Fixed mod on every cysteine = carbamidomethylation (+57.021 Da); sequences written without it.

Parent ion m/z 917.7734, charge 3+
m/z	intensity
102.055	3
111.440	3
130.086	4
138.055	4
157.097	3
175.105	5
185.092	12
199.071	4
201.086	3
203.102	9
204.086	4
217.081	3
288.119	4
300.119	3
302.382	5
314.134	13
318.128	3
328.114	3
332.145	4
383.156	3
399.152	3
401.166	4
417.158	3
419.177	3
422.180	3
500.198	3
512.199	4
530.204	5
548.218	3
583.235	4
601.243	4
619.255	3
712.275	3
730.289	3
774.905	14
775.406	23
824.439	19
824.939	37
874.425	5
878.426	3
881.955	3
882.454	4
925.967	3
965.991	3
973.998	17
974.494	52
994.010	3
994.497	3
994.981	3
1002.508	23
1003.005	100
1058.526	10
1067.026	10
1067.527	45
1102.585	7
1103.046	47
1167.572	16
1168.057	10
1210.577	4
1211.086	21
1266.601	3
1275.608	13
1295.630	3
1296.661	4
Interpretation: TTESEAEGPSDVPRPGPAVAGPLNSCR
Est. probability: 99%
PTMs: only the fixed ones
Chemical formula: C113H183N35O43S
Error: +2.0 ppm
Backbone bonds with an ion: 12 of 26
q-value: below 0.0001
Precursor neutral mass: 2750.298 Da
Order taken from the database: P9-S10, P13-V19, A20-N24, S25-R27
Assigned peaks: 422.18 (y3); 874.43 (y8); 774.91 (y15++); 824.44 (y16++); 881.96 (y17++); 974.00 (y19++); 1002.51 (y20++); 1067.03 (y21++); 1210.58 (y24++); 203.10 (b2); 332.15 (b3); 419.18 (b4); 548.22 (b5); 619.26 (b6); 1266.60 (y25-NH3++); 185.09 (b2-H2O); 314.13 (b3-H2O); 401.17 (b4-H2O); 530.20 (b5-H2O); 601.24 (b6-H2O); 730.29 (b7-H2O); 175.11 (a2); 288.12 (internal SEA); 300.12 (internal PSD); 318.13 (internal TES); 417.16 (internal ESEA); 102.06 (E immonium); 775.41 (y15++ M+1); 882.45 (y17++ M+1)

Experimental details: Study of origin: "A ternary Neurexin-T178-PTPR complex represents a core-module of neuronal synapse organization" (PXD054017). The study's record names Mus musculus and Rattus norvegicus. Brain or neuron membrane fractions solubilized in CL-91, affinity-purified, run briefly on SDS-PAGE, lanes cut in two sections, in-gel trypsin digest; nanoLC C18, acetic acid/acetonitrile gradient, Orbitrap Elite (CID top10) or Q Exactive HF-X (HCD top25), positive mode. Experimental condition: material: brain membrane fraction; treatment: none (input membranes); method: Q Exactive HF-X, HCD top25. Proteolytic enzyme: trypsin. MS/MS fragmentation: HCD.